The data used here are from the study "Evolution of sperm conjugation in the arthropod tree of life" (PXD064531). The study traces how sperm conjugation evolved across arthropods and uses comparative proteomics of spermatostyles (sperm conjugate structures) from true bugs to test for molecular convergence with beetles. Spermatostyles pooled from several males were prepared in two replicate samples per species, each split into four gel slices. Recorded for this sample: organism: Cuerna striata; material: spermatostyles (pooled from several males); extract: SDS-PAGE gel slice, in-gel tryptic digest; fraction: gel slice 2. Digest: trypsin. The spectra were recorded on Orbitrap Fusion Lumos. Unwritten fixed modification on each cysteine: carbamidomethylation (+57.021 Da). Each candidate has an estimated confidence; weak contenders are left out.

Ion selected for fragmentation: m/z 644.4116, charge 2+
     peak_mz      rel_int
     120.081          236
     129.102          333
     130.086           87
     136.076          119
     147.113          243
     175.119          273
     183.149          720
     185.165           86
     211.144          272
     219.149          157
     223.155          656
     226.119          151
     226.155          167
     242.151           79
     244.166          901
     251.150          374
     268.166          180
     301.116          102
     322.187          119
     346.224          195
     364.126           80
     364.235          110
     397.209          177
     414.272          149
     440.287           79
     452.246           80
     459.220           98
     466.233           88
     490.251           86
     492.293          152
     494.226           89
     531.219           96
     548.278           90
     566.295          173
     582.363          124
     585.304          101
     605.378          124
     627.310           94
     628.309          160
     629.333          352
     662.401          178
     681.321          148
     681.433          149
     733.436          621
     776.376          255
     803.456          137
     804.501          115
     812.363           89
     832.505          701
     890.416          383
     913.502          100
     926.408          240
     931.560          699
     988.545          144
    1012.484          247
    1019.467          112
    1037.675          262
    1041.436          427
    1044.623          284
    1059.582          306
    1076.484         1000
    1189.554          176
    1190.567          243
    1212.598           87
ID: HILQLGAVVIPK
How sure: 0.98
Competing matches: nothing close
PTMs: none
Monoisotopic mass: 1286.8074 Da
Precursor mass error: +0.9 ppm
Matched intensity: 34%
Backbone bonds with an ion: 9 of 11
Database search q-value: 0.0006
Observed mass: 1286.809 Da
Residues the ladder does not order: H1-I2, V9-I10
Fragment matches:
147.113: y1
244.166: y2
1037.675: y10
251.150: b2
364.235: b3
492.293: b4
605.378: b5
662.401: b6
733.436: b7
832.505: b8
129.102: y1-H2O
130.086: y1-NH3
226.155: y2-H2O
346.224: b3-H2O
223.155: a2
242.151: int LGA
Looks chimeric with: VFDNMTEEFR (2+), giving y1 175.119, y2 322.187, y5 681.321, y6 812.363, y7 926.408, y8 1041.436